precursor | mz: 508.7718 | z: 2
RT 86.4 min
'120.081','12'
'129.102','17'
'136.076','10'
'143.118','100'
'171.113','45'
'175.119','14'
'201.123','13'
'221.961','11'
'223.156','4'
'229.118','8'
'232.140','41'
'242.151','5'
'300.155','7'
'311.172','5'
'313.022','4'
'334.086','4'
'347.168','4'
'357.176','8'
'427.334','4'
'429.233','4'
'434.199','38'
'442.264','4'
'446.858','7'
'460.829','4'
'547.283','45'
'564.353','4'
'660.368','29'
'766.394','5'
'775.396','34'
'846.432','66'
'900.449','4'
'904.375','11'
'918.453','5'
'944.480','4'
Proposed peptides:
  GIADLLSN[+0.9840]GR | firm
Error: -0.8 ppm
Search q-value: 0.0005
Protein match: DNA topoisomerase 3-alpha (TOP3A, Q13472)
Residues: 48-57
Annotated peaks: {"175.12": "y1", "232.14": "y2", "347.17": "y3", "434.20": "y4", "547.28": "y5", "660.37": "y6", "775.40": "y7", "846.43": "y8", "171.11": "b2", "242.15": "b3", "357.18": "b4", "143.12": "a2", "201.12": "int. LS", "229.12": "int. DL", "300.16": "int. IAD", "429.23": "int. DLLS"}

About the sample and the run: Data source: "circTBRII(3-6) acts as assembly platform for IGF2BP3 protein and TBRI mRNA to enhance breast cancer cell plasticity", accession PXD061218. The specimen is from Homo sapiens. Sample details: strain: MDA-MB-231; material: cell lysate; extract: RNA pull-down with biotinylated antisense probe, on-bead tryptic digest. The proteins underwent trypsin digestion. MS instrument: Orbitrap Exploris 480 | fragmentation: HCD.